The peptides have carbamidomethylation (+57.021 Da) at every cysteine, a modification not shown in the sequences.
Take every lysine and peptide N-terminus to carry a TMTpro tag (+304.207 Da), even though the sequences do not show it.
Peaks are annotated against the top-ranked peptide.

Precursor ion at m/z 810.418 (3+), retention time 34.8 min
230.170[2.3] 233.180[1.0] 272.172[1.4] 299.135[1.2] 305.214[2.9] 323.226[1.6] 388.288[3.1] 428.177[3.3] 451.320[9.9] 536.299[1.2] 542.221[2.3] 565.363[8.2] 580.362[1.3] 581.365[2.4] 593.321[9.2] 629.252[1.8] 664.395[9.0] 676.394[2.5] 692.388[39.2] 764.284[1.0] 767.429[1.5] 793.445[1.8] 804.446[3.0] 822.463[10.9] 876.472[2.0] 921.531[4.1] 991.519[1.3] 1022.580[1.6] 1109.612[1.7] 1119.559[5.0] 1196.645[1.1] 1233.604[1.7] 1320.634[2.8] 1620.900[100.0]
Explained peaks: 299.14 [internal PSN], 305.21 [whole tag], 428.18 [internal PSNE], 451.32 [y1], 536.30 [b3], 542.22 [internal PSNEN], 565.36 [y2], 593.32 [b4], 629.25 [internal PSNENS], 664.40 [a5], 676.39 [y3-NH3], 692.39 [b5], 804.45 [y4-H2O], 822.46 [y4], 876.47 [b7], 921.53 [y5], 1022.58 [y6], 1109.61 [y7], 1119.56 [b9], 1196.65 [y8], 1233.60 [b10], 1320.63 [b11]
Leading candidate: SGSGVPSNENSSTVEQNK
Estimated probability: 99%
Other candidates: none
Calculated monoisotopic mass: 2428.2327 Da; Backbone bonds with an ion: 12 of 17; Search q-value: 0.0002; From protein: Glutamate-rich 5 (Erich5, A0ABK0KZ75); Taxon: Rattus norvegicus; Order not fixed by the main ion series: S1-S3, P6-S7, N8-E9, E15-Q16

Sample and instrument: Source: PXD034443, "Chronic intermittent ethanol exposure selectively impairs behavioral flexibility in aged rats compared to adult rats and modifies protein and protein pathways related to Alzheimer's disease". The biological source of the sample is Rattus norvegicus. The sample: material: hippocampus; time: young adult (8 weeks old at start); tmt mix: ethanol gavage and water gavage rats; fraction: 17. Protein digestion was performed with trypsin. The instrument was Q Exactive HF.